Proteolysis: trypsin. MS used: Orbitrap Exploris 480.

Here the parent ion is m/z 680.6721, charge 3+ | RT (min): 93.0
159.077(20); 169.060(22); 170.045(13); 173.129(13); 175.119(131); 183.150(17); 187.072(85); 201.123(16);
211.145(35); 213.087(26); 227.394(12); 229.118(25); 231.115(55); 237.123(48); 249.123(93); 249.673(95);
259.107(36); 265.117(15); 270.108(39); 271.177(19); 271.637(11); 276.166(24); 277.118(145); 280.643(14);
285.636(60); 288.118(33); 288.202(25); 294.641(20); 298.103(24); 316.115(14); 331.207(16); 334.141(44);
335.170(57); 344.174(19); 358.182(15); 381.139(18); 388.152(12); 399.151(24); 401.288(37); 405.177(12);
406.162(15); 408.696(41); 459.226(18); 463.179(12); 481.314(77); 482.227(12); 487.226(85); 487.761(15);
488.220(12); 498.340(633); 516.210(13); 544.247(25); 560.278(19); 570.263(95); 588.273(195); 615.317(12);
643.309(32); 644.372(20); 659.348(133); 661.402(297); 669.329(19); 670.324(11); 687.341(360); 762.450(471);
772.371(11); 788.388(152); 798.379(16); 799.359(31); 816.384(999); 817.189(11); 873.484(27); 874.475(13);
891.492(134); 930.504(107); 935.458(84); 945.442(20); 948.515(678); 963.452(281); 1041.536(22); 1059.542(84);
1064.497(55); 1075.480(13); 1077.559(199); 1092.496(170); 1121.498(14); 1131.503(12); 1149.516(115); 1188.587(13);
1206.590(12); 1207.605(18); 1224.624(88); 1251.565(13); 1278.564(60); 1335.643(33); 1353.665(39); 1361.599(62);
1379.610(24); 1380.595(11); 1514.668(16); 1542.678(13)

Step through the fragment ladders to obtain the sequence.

For precursor m/z 680.6721 and charge 3+: neutral mass 2038.994 Da.

y series from the C-terminal end, starting value H2O + H+ (19.018):
y1 175.119: +156.101 = R
y2 288.202: +113.083 = L/I
y3 401.288: +113.086 = L/I
y4 498.340: +97.052 = P
y5 661.402: +163.062 = Y
y6 762.450: +101.048 = T
y7 891.492: +129.042 = E
y8 948.515: +57.023 = G
y9 1077.559: +129.044 = E
y10 1224.624: +147.065 = F
y11 1353.665: +129.041 = E
The last y ion falls 686.34 short of MH+, which corresponds to a stretch of undetermined residues

b ladder from the N-terminus, baseline proton = 1.007:
b 358.182: +357.175 = a stretch of undetermined residues
b 487.226: +129.044 = E
b 588.273: +101.047 = T
b 687.341: +99.068 = V
b 816.384: +129.043 = E
b 963.452: +147.068 = F
b 1092.496: +129.044 = E
b 1149.516: +57.020 = G
b 1278.564: +129.048 = E
b 1379.610: +101.046 = T
b 1542.678: +163.068 = Y

Sequence with mass gaps: [357.175]ETVEFEGETYPLLR. L = Leu or Ile.

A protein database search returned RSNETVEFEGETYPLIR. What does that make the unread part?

RSN weighs 357.176, for the gap of 357.175.
Total: 2038.996 Da calculated, 2038.994 Da from the precursor.

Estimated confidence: secure, 99%
Assigned peaks: 159.077 (internal-EG-CO); 169.060 (internal-EG-H2O); 173.129 (internal-TV-CO); 175.119 (y1); 183.150 (internal-PL-CO); 187.072 (internal-EG); 201.123 (internal-TV); 211.145 (internal-PL); 229.118 (internal-VE); 237.123 (internal-TY-CO); 249.123 (internal-EF-CO); 249.673 (y4^2); 259.107 (internal-EF-H2O); 265.117 (internal-TY); 270.108 (internal-GET-H2O); 271.177 (y2-NH3); 277.118 (internal-EF); 285.636 (b5-H2O^2); 288.118 (internal-GET); 288.202 (y2); 294.641 (b5^2); 298.103 (internal-EGE-H2O); 316.115 (internal-EGE); 331.207 (y5^2); 334.141 (internal-FEG); 335.170 (b6-H2O^2); 344.174 (b6^2); 358.182 (b3); 388.152 (internal-EFE-H2O); 401.288 (y3); 406.162 (internal-EFE); 408.696 (b7^2); 463.179 (internal-EFEG); 481.314 (y4-NH3); 482.227 (b8^2); 487.226 (b4); 498.340 (y4); 560.278 (a5); 570.263 (b5-H2O); 588.273 (b5); 644.372 (y5-NH3); 659.348 (a6); 661.402 (y5); 669.329 (b6-H2O); 687.341 (b6); 762.450 (y6); 788.388 (a7); 798.379 (b7-H2O); 799.359 (b7-NH3); 816.384 (b7); 873.484 (y7-H2O); 891.492 (y7); 930.504 (y8-H2O); 935.458 (a8); 945.442 (b8-H2O); 948.515 (y8); 963.452 (b8); 1059.542 (y9-H2O); 1064.497 (a9); 1077.559 (y9); 1092.496 (b9); 1131.503 (b10-H2O); 1149.516 (b10); 1207.605 (y10-NH3); 1224.624 (y10); 1278.564 (b11); 1353.665 (y11); 1361.599 (b12-H2O); 1379.610 (b12); 1514.668 (a13); 1542.678 (b13)